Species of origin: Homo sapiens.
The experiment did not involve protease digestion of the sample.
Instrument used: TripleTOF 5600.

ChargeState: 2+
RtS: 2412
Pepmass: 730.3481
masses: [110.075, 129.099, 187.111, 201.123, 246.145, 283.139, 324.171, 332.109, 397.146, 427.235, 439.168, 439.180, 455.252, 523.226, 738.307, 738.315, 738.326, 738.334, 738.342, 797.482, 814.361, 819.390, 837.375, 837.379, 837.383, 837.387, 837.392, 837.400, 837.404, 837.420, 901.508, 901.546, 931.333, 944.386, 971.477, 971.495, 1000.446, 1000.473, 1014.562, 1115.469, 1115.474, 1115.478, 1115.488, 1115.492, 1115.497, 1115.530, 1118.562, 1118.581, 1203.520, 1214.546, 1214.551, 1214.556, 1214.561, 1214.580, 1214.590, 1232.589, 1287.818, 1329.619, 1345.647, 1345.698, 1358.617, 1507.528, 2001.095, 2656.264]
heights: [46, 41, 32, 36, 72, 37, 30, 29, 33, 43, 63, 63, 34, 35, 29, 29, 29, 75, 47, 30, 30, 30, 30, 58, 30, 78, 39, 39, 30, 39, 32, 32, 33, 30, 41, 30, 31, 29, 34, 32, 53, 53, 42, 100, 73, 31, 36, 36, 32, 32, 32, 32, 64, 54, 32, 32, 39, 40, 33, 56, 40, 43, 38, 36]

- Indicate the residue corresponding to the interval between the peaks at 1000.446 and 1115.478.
  The residue matching the gap of 115.032 is aspartate (D), residue mass 115.027.

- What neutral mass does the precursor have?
  Taking the proton mass 1.00728 off the m/z and then multiplying by 2 gives 1458.682 Da.

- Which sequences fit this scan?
  HDWLADVYDVNI (confidence 0.99)

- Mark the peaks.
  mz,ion
246.145,y_2
439.168,b_3
738.326,b_6
819.390,b_7-H2O
837.387,b_7
837.400,y_7
1000.446,b_8
1115.478,b_9
1214.546,b_10

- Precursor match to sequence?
  Calculation gives m/z 730.3462, hence an error of +2.5 ppm.

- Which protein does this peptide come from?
  Lysosomal acid lipase/cholesteryl ester hydrolase (LIPA, P38571), residues 344 to 355.

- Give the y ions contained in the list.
  y2 and y7.